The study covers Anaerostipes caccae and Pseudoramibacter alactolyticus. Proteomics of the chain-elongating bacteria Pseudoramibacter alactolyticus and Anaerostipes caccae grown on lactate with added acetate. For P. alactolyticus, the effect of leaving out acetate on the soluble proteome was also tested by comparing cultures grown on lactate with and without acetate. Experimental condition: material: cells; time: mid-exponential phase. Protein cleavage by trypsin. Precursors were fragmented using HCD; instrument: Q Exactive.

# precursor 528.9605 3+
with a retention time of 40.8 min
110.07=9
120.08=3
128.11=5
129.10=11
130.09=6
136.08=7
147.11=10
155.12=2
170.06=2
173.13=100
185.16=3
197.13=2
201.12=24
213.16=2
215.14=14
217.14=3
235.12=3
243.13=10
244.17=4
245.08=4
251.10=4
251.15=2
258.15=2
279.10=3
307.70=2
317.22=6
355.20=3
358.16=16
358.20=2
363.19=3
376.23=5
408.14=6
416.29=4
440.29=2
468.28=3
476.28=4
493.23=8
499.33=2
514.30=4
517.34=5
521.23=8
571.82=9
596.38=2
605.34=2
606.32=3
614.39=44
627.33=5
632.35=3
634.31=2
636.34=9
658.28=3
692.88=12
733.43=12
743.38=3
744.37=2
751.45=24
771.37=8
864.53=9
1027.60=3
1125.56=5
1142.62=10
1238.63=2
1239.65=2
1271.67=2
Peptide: TVLEDYIHPTVGLK - confident
Precursor mass error: +2.4 ppm
Cleavages seen: 11 of 13
Protein: 3-oxoacyl-[acyl-carrier-protein] synthase 2 (fabF, B0MI42)
Location: 357-370
Organism: Anaerostipes caccae
Neutral mass: 1583.860 Da
Order taken from the database: T1-V2, G12-L13
Explained peaks: 147.11: y1; 317.22: y3; 416.29: y4; 517.34: y5; 614.39: y6; 307.70: y6++; 751.45: y7; 376.23: y7++; 864.53: y8; 1027.60: y9; 514.30: y9++; 1142.62: y10; 571.82: y10++; 1271.67: y11; 636.34: y11++; 692.88: y12++; 201.12: b2; 129.10: y1-H2O; 130.09: y1-NH3; 499.33: y5-H2O; 596.38: y6-H2O; 733.43: y7-H2O; 627.33: y11-H2O++; 173.13: a2; 185.16: internal-VL-CO; 213.16: internal-VL; 215.14: internal-LE-CO; 235.12: internal-HP; 243.13: internal-LE; 245.08: internal-ED; 251.10: internal-DY-CO; 251.15: internal-IH; 258.15: internal-TVG; 279.10: internal-DY; 355.20: internal-PTVG; 358.16: internal-LED; 408.14: internal-EDY; 468.28: internal-PTVGL; 521.23: internal-LEDY; 110.07: H immonium; 136.08: Y immonium